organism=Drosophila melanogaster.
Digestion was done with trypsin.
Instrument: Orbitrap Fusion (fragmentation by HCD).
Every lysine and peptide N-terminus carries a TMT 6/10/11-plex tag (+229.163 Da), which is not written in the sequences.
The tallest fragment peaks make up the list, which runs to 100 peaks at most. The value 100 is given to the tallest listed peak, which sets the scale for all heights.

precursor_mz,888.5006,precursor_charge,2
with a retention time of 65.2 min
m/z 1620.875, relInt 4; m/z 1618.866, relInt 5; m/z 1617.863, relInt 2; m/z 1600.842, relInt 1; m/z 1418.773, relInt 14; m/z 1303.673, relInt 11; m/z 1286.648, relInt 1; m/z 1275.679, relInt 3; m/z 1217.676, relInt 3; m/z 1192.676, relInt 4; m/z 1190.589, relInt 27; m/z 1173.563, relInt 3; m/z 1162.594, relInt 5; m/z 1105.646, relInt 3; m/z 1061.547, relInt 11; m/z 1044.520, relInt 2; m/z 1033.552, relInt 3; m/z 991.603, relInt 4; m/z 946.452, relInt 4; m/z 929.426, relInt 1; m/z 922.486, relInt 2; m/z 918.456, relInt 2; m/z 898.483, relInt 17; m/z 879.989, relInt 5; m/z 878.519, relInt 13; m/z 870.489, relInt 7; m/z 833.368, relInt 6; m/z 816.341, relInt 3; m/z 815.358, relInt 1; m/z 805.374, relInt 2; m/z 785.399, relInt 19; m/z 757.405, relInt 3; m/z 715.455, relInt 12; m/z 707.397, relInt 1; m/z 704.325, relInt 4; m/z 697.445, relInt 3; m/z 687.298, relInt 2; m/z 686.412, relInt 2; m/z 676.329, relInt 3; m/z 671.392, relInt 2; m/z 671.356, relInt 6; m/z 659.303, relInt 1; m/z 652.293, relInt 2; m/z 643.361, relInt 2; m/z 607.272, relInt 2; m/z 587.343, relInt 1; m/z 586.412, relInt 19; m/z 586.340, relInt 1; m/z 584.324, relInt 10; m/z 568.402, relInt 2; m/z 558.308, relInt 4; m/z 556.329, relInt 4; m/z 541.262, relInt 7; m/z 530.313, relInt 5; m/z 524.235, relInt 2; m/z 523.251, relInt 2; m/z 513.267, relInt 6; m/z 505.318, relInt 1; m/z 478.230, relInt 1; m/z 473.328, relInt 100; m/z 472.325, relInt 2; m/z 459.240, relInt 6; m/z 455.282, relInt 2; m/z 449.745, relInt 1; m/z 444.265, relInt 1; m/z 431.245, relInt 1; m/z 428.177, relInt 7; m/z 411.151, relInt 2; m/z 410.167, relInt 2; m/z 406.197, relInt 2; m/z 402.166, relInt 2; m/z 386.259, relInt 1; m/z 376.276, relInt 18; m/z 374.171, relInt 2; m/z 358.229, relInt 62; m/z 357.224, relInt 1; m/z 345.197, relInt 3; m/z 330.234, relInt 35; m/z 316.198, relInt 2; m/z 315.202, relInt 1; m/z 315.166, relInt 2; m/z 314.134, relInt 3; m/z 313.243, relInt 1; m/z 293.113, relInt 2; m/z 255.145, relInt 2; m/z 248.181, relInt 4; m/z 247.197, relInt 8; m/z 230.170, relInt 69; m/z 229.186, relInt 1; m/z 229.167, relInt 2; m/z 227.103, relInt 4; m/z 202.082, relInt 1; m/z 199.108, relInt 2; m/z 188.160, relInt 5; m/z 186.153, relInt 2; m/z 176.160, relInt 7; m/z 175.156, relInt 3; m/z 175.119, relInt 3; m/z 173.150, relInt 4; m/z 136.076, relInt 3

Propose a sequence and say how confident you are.
QPESNLYELPK
P(correct): 0.99
Runners-up: none

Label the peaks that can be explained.
imm(Y) 136.08, PE-CO internal 199.11, SN internal 202.08, PE internal 227.10, cleaved tag 230.17, YE internal 293.11, PES internal 314.13, SNL internal 315.17, a1 330.23, b1 358.23, y1 376.28, LYE internal 406.20, PESN internal 428.18, y5-NH3²⁺ 431.25, b2 455.28, y2 473.33, SNLY internal 478.23, PESNL internal 541.26, a3 556.33, y3-H2O 568.40, b3 584.32, y3 586.41, a4 643.36, b4 671.36, y4-H2O 697.45, PESNLY internal 704.33, y4 715.46, a5 757.41, b5 785.40, a6 870.49, y5 878.52, prec-NH3²⁺ 879.99, b6 898.48, y6 991.60, a7 1033.55, b7-NH3 1044.52, b7 1061.55, y7 1105.65, a8 1162.59, b8-NH3 1173.56, b8 1190.59, y8 1192.68, a9 1275.68, b9-NH3 1286.65, b9 1303.67, y10 1418.77
Probably mixed in: DNVPVVSQAMEK, 2+, precursor 887.99. Ions: b2 459.24, y2 505.32, b3 558.31, y4 707.40, y6 922.49, y9 1217.68